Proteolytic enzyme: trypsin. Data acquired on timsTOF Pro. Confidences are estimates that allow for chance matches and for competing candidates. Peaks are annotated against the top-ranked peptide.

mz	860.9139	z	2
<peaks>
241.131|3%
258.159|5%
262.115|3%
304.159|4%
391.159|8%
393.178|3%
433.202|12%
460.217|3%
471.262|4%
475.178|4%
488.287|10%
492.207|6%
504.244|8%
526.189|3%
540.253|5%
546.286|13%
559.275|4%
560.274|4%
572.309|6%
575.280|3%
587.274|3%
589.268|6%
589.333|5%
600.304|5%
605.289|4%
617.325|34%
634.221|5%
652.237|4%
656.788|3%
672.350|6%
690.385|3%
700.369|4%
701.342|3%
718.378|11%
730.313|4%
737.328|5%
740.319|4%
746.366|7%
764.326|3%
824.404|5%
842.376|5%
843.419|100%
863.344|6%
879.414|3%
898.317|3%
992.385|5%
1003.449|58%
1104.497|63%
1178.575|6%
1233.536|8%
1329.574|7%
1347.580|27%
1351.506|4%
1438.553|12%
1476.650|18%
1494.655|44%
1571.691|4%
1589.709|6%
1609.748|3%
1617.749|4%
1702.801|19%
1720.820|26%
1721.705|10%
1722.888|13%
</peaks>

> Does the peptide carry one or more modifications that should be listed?
Yes: carbamidomethylation on C7.

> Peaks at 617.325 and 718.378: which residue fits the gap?
The observed gap, 101.053, agrees with the residue mass of threonine (T), 101.048.

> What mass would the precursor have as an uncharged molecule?
The value is 1719.813 Da, the product of (m/z − 1.00728) and 2.

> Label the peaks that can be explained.
304.159 = y2 +ER; 433.202 = y3 +E; 546.286 = y4 +I; 746.366 = y6 +EA; 843.419 = y7 +P; 1003.449 = y8 +C[+57.0215]; 1233.536 = y10 +ET; 1347.580 = y11 +N; 1494.655 = y12 +F; 488.287 = b4; 617.325 = b5 +E; 718.378 = b6 +T; 1104.497 = b9 +C[+57.0215]PE; 1329.574 = y11-H2O; 1476.650 = y12-H2O; 1589.709 = y13-H2O; 471.262 = b4-NH3; 600.304 = b5-NH3; 700.369 = b6-H2O; 701.342 = b6-NH3; 589.333 = a5; 690.385 = a6; 1720.820 = precursor; 262.115 = internal FN; 391.159 = internal FNE; 492.207 = internal FNET; 504.244 = internal IFNE

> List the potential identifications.
LIFNETC[+57.0215]PEAIEER
Assignment confidence: secure, 99%

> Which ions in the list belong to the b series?
b4, b5, b6 and b9.